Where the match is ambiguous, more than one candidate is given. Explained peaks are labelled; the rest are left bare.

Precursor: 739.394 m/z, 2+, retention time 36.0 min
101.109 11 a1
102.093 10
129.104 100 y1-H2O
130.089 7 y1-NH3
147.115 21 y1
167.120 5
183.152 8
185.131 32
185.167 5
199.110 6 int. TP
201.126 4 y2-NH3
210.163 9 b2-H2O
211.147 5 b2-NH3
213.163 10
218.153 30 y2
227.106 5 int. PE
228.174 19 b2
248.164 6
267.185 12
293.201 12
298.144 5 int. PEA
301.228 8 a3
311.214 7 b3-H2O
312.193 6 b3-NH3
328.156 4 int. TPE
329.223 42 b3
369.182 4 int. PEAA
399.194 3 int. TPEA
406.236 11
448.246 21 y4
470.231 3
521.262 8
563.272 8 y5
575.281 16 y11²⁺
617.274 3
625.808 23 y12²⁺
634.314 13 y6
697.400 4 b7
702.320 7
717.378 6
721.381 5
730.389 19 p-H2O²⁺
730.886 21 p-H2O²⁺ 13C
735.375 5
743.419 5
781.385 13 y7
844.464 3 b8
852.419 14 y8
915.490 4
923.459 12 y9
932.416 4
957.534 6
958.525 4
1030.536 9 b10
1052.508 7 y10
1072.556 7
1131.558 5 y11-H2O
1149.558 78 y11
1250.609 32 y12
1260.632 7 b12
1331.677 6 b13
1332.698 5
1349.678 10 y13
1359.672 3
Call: KVTPEAAFADTEAK
Chance of being right: 0.99
PTMs: none; Molecular formula: C65H104N16O23; Theoretical neutral mass: 1476.7460 Da; Matched intensity: 77%; Observed mass: 1476.773 Da; Order taken from the database: T11-E12

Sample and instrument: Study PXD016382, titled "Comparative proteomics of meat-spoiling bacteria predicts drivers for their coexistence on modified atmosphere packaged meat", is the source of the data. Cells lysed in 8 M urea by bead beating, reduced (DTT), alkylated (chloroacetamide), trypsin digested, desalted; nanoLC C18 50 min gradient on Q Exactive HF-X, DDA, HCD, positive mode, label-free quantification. Conditions of this sample: material: bacterial cells; medium: meat simulation medium; time: exponential growth phase. Proteins were proteolysed with trypsin. Acquisition details: instrument Q Exactive HF-X, fragmentation HCD.